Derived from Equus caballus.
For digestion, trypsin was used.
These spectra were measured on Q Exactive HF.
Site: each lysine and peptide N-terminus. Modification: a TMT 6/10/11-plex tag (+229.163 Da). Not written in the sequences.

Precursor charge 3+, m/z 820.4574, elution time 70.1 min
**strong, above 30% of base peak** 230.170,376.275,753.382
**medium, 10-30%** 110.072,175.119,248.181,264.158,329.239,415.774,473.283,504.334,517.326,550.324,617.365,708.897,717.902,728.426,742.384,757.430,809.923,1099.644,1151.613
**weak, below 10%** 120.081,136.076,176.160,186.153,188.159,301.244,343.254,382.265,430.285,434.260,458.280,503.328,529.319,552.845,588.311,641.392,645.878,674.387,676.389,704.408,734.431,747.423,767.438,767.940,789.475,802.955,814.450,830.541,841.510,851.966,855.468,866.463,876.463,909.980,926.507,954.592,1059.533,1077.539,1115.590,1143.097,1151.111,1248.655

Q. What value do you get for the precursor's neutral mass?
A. Result 2458.350 Da; calc: (m/z − 1.00728) × 3.

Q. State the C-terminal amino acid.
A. R = arginine.

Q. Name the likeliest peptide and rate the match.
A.
1. KGFLEAEGGSVALPGDGQLR | 0.99

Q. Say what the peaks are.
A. [(120.081, "imm(F)"), (175.119, "y1"), (230.170, "cleaved tag"), (473.283, "y4"), (517.326, "b5++"), (552.845, "b6++"), (588.311, "y5"), (617.365, "b7++"), (645.878, "b8++"), (674.387, "b9++"), (708.897, "b10-H2O++"), (717.902, "b10++"), (742.384, "y7"), (767.438, "b11++"), (767.940, "b11++ isotope"), (802.955, "b12++"), (814.450, "p-H2O+++"), (855.468, "y8"), (926.507, "y9"), (1151.613, "y12-H2O")]

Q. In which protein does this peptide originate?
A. Immunoglobulin-like and fibronectin type III domain-containing protein 1 (A0A3Q2HDI2), residues 491 to 510 (other genes whose proteins hold it: 1).